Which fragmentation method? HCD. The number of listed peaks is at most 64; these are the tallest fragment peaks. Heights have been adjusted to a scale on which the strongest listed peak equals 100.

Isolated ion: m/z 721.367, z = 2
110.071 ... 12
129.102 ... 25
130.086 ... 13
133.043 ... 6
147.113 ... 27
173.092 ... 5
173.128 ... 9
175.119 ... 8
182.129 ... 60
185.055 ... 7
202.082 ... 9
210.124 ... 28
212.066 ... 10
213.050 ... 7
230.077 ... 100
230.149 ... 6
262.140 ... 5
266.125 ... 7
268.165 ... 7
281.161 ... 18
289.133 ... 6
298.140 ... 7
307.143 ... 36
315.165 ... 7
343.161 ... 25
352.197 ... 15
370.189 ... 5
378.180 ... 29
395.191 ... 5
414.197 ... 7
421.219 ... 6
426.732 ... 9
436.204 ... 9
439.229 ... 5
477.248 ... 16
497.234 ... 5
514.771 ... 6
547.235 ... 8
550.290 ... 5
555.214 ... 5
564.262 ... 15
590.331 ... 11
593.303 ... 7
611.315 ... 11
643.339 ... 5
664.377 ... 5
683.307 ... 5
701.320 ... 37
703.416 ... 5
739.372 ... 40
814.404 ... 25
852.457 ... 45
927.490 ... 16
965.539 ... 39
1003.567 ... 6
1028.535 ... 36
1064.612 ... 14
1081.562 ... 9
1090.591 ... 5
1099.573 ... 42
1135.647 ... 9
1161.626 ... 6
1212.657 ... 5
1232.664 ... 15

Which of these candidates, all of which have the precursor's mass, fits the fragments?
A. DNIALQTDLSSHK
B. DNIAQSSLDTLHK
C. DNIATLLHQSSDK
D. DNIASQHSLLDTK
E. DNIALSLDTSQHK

C, namely DNIATLLHQSSDK.

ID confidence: 0.99
Ions assigned: 147.11 y1, 262.14 y2, 436.20 y4, 564.26 y5, 701.32 y6, 814.40 y7, 927.49 y8, 1028.54 y9, 514.77 y9^2+, 1099.57 y10, 550.29 y10^2+, 1212.66 y11, 230.08 b2, 343.16 b3, 414.20 b4, 129.10 y1-H2O, 130.09 y1-NH3, 547.24 y5-NH3, 683.31 y6-H2O, 1081.56 y10-H2O, 212.07 b2-H2O, 213.05 b2-NH3, 497.23 b5-H2O, 202.08 a2, 315.17 a3, 173.09 int(AT), 266.13 int(HQ), 110.07 immonium H